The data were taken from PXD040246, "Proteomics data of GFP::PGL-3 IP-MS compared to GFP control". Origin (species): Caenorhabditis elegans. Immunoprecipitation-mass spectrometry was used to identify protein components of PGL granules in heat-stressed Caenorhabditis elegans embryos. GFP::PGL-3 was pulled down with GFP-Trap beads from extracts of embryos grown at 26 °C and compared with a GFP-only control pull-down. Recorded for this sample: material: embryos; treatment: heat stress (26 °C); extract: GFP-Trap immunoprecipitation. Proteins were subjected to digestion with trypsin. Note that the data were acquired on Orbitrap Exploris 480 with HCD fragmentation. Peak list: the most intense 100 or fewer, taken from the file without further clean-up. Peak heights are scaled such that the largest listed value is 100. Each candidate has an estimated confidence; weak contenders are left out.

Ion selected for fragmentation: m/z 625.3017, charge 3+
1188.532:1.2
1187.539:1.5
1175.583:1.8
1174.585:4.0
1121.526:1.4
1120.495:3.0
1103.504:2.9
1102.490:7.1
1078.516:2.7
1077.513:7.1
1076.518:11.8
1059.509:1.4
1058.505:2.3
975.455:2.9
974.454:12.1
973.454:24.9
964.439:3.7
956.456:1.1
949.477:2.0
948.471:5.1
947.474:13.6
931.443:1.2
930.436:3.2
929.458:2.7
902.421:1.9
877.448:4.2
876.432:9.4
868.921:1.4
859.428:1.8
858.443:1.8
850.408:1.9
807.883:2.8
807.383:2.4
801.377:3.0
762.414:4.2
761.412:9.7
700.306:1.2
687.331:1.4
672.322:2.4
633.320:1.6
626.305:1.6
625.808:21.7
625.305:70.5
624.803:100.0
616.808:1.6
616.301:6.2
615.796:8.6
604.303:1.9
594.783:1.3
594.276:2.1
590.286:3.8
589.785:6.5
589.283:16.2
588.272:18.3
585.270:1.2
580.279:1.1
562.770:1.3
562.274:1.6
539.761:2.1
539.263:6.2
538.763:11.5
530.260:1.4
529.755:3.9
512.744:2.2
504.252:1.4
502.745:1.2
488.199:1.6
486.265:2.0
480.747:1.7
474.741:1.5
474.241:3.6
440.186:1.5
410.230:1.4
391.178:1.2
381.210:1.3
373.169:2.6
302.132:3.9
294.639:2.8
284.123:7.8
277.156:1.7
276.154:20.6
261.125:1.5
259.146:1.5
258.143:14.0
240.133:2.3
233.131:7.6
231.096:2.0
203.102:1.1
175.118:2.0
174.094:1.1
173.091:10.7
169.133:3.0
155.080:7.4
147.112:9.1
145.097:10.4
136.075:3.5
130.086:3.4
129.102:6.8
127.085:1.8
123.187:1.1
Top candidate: M[Oxidation]ITNSHPINYVPSNDR
Assignment confidence: 0.90
Alternatives: -
Calculated monoisotopic mass: 1872.8788 Da
Mass error: +2.4 ppm
Bond coverage: 7 of 15
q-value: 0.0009
Source protein: Laminin subunit alpha lam-3 (lam-3, G5ECE3)
Location: 2338-2353
Taxon: Caenorhabditis elegans
Precursor neutral mass: 1872.883 Da
Order not shown by the fragments: M1-I2, T3-H6, P7-I8, P12-D15
Ions assigned: 175.118 (y1), 588.272 (y5), 294.639 (y5^2+), 687.331 (y6), 850.408 (y7), 964.439 (y8), 1174.585 (y10), 807.383 (y14^2+), 261.125 (b2), 700.306 (b6), 512.744 (b9^2+), 1187.539 (b10), 594.276 (b10^2+), 585.270 (b10-18^2+), 233.131 (a2), 136.075 (imm Y), 594.783 (b10^2+ M+1), 807.883 (y14^2+ M+1), 1175.583 (y10 M+1), 1188.532 (b10 M+1)